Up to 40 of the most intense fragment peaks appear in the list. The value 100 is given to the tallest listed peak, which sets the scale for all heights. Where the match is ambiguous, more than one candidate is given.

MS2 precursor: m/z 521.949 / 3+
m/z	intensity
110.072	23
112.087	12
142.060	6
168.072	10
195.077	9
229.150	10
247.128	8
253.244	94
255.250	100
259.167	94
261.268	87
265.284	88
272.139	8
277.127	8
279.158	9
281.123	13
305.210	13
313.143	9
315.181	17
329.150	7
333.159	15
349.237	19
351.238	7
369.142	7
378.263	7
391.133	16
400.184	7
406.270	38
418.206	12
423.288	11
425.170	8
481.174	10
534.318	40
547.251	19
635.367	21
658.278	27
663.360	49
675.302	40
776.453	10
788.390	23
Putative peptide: [TMTpro]-TQELLQEENR
Match confidence: very high
Modified residues: a TMTpro tag on the N-terminus; Chemical formula: C59[13C]7H111N17[15N]2O24; Calculated monoisotopic mass: 1562.8225 Da; Termini: one end was not made by the enzyme; Stretches of unproven order: E8-R10
Explained peaks:
418.206 → y_3
547.251 → y_4
675.302 → y_5
788.390 → y_6
406.270 → b_1
534.318 → b_2
663.360 → b_3
776.453 → b_4
272.139 → y_2-NH3
658.278 → y_5-NH3
329.150 → y_5-H2O^2+
378.263 → a_1
635.367 → a_3
112.087 → imm(R-NH3)

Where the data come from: The origin of the sample is Cricetulus griseus. Recorded for this sample: run type: fraction series; strain: CHO-K1 GS; material: cells; extract: tryptic peptides, high pH reversed-phase fraction; fraction: fraction 1. Digested with trypsin. These spectra were measured on timsTOF Pro.